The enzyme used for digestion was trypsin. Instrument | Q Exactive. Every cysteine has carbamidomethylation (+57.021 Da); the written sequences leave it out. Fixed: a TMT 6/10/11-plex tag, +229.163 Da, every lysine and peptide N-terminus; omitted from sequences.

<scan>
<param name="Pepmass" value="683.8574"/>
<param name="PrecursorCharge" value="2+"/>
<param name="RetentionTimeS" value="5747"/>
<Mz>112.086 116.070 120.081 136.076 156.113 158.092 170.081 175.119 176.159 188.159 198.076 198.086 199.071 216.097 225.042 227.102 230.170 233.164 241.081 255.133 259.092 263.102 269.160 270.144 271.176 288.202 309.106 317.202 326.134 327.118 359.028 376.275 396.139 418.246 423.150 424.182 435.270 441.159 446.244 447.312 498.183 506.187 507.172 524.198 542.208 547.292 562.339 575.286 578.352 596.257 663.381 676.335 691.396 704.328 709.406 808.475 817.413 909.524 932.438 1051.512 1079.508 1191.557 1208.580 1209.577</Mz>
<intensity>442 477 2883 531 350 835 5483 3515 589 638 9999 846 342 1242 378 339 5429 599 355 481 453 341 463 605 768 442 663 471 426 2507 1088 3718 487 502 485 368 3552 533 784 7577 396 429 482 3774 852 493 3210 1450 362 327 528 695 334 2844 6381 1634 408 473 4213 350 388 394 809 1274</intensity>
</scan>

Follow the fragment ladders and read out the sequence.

Precursor m/z 683.8574, charge 2+, neutral mass 1365.700 Da.

y series (read from the C-terminus; start 19.018, water plus a proton):
y1 175.119: +156.101 = R
y2 288.202: +113.083 = L/I
y3 435.270: +147.068 = F
y5 663.381: +228.111 = possibly D + L/I, or E + V, or M + P (order not shown)
From the last y ion to the whole peptide (MH+): 703.33 = a gap of unknown composition

The b ladder begins at 1.007 (a proton) and is read from the N-terminus:
b1 317.202: +316.195 = S with the terminal +229.16
b2 446.244: +129.042 = E
b3 575.286: +129.042 = E
b4 704.328: +129.042 = E
b5 817.413: +113.085 = L/I
b6 932.438: +115.025 = D
b7 1079.508: +147.070 = F
From the final b ion to the full peptide (MH+, water subtracted): 269.19 = possibly L/I + R (order not shown)

The peptide assignment is SEEEIDFLR, for which the calculated mass is 1365.698 Da. Telling L from I takes more than these masses.

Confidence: high, 99%
Peak identities:
immonium R-NH3: 112.086
immonium F: 120.081
y1-NH3: 158.092
y1: 175.119
intact tag: 230.170
y2-NH3: 271.176
y2: 288.202
b1: 317.202
a2: 418.246
y3: 435.270
b2: 446.244
a3: 547.292
b3: 575.286
y5: 663.381
a4: 676.335
b4: 704.328
b5: 817.413
b6: 932.438
a7: 1051.512
b7: 1079.508